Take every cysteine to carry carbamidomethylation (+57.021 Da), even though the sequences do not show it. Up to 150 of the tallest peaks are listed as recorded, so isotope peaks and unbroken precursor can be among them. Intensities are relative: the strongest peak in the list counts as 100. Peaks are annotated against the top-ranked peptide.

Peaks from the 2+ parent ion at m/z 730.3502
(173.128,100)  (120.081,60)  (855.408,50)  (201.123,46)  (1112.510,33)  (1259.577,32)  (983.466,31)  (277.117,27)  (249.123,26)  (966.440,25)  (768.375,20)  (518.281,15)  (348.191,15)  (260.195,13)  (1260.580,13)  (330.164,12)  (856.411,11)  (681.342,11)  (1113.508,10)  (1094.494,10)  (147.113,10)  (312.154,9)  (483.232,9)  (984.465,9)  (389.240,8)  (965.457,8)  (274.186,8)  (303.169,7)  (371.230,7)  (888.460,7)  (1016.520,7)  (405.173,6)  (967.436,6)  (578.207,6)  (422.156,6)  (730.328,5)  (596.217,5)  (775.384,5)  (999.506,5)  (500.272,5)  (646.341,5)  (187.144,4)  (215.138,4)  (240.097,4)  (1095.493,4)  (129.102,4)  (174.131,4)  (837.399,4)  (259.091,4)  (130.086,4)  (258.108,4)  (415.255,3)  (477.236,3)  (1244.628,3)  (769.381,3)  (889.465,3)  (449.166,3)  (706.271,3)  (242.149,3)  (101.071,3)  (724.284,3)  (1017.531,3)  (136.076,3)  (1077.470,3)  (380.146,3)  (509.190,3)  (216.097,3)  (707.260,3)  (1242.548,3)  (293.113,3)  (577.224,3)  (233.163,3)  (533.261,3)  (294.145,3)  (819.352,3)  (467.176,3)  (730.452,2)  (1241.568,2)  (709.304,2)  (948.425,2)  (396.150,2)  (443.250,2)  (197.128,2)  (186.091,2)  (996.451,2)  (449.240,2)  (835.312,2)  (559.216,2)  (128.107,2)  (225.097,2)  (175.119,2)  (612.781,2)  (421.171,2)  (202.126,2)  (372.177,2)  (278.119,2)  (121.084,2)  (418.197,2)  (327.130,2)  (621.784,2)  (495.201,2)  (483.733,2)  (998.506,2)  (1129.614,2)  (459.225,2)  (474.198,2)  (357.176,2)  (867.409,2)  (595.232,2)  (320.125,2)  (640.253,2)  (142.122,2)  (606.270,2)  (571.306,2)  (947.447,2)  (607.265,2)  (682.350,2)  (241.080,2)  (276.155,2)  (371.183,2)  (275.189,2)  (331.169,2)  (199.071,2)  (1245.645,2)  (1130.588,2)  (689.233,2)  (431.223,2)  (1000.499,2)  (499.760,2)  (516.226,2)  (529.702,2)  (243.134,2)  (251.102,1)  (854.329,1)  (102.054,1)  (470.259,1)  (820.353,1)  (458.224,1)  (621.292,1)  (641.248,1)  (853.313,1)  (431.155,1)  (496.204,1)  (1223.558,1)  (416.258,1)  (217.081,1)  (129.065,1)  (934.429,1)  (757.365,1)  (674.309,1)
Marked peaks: 147.113 y1 +K; 260.195 y2 +L; 389.240 y3 +E; 518.281 y4 +E; 681.342 y5 +Y; 768.375 y6 +S; 855.408 y7 +S; 983.466 y8 +Q; 1112.510 y9 +E; 1259.577 y10 +F; 201.123 b2 +SI; 348.191 b3 +F; 477.236 b4 +E; 129.102 y1-H2O; 130.086 y1-NH3; 371.230 y3-H2O; 500.272 y4-H2O; 837.399 y7-H2O; 965.457 y8-H2O; 966.440 y8-NH3; 483.232 y8-H2O 2+; 1094.494 y9-H2O; 1241.568 y10-H2O; 1242.548 y10-NH3; 621.292 y10-H2O 2+; 621.784 y10-NH3 2+; 459.225 b4-H2O; 674.309 b6-H2O; 173.128 a2; 449.240 a4; 215.138 internal EL-CO; 216.097 internal QS; 240.097 internal EQ-H2O; 241.080 internal EE-H2O; 243.134 internal EL; 249.123 internal FE-CO; 251.102 internal SY; 258.108 internal EQ; 259.091 internal EE; 277.117 internal FE; 293.113 internal YE; 372.177 internal EEL; 380.146 internal SYE; 405.173 internal FEQ; 422.156 internal YEE; 467.176 internal SSYE; 509.190 internal SYEE; 101.071 immonium Q; 102.054 immonium E; 120.081 immonium F; 136.076 immonium Y; 121.084 immonium F 13C; 174.131 a2 13C; 202.126 b2 13C; 278.119 internal FE 13C; 483.733 y8-H2O 2+ 13C; 682.350 y5 13C; 769.381 y6 13C; 856.411 y7 13C; 967.436 y8-NH3 13C; 984.465 y8 13C; 1095.493 y9-H2O 13C; 1113.508 y9 13C; 1260.580 y10 13C
ID: SIFEQSSYEELK
Chance of being right: 0.99
Precursor error: -1.4 ppm; Matched intensity: 75%; Backbone bonds with an ion: 10 of 11; Neutral mass: 1458.686 Da

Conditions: Ion dissociation was performed by HCD. Material: synthetic peptides.